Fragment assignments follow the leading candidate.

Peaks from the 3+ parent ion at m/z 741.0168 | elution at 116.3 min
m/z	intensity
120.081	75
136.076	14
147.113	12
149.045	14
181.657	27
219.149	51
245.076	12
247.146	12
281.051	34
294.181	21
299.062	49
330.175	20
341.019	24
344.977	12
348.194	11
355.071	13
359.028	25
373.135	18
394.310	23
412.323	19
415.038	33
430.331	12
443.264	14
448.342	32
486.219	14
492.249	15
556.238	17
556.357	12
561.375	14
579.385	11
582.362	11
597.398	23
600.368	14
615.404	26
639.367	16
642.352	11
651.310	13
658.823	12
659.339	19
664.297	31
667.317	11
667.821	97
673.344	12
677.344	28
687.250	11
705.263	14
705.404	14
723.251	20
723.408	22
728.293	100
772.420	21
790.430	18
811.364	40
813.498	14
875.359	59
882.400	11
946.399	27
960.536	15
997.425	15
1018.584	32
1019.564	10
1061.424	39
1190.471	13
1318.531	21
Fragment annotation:
147.113: y1
294.181: y2
556.238: y4
728.293: y6
875.359: y7
946.399: y8
1061.424: y9
1190.471: y10
1318.531: y12
247.146: b2
348.194: b3
677.344: b6
790.430: b7
960.536: b9
492.249: y4-CH4SO
664.297: y6-CH4SO
811.364: y7-CH4SO
882.400: y8-CH4SO
997.425: y9-CH4SO
330.175: b3-H2O
443.264: b4-H2O
659.339: b6-H2O
772.420: b7-H2O
219.149: a2
373.135: internal GAED
120.081: imm(F)
Possible sequences:
1. FVTLTDILGAEDAFGDM(ox)DFK [0.99]
Bond coverage: 14 of 19 | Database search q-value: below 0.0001 | Protein: Polyribonucleotide nucleotidyltransferase (pnp, P9WI57) | Location: 518-537 | Neutral mass: 2220.029 Da | Residues the ladder does not order: F1-V2, L4-D6, G15-D16, M17-D18

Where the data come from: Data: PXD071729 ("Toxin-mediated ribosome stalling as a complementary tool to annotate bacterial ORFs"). This sample is of Mycobacterium tuberculosis H37Rv origin. The protease here was trypsin. Which instrument? Orbitrap Eclipse.